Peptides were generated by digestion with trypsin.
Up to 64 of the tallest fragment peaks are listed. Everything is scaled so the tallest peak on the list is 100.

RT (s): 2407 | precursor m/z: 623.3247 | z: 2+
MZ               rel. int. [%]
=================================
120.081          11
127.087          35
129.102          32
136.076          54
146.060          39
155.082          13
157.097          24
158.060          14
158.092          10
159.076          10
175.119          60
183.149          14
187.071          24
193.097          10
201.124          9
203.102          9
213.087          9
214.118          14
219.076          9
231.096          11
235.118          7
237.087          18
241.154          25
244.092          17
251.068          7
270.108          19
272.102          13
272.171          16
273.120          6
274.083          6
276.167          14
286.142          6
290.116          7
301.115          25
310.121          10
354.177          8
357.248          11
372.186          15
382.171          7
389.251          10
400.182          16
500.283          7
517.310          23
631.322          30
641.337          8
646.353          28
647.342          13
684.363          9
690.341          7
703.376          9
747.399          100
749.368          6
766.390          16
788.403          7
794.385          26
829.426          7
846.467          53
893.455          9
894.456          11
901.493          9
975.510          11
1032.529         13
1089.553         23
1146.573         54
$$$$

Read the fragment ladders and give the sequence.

A neutral mass of 1244.635 Da follows from the precursor at m/z 623.3247 with charge 2+.

y-ion series, C-terminus onward, starting at 19.018 (water plus a proton):
y1 175.119: +156.101 = R
y2 276.167: +101.048 = T
y3 389.251: +113.084 = L/I
y4 517.310: +128.059 = Q
y5 646.353: +129.043 = E
y6 747.399: +101.046 = T
y7 846.467: +99.068 = V
y8 975.510: +129.043 = E
y9 1032.529: +57.019 = G
y10 1089.553: +57.024 = G
y11 1146.573: +57.020 = G
Mass difference, last y ion to MH+: 99.07 = V

Here is the b series, read from the N-terminus and starting from a proton (1.007):
b? 157.097: +156.090 = a gap that could be R, or G + V
b? 214.118: +57.021 = G
b? 400.182: +186.064 = a gap that could be W, or A + D, or E + G

VGGGEVTEQLTR is the matched peptide, and its calculated mass is 1244.636 Da. These steps cannot tell L from I.

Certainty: confident
Ion assignments:
y1 175.119
y2 276.167
y3 389.251
y4 517.310
y5 646.353
y6 747.399
y7 846.467
y8 975.510
y9 1032.529
y10 1089.553
y11 1146.573
b2 157.097
b3 214.118
b5 400.182
y1-NH3 158.092
y4-NH3 500.283
b5-H2O 382.171
a2 129.102
a5 372.186
int GE-CO 159.076
int GE 187.071
int VT 201.124
int TE-CO 203.102
int TE-H2O 213.087
int TE 231.096
int GGE 244.092
int GEV 286.142
int GGGE 301.115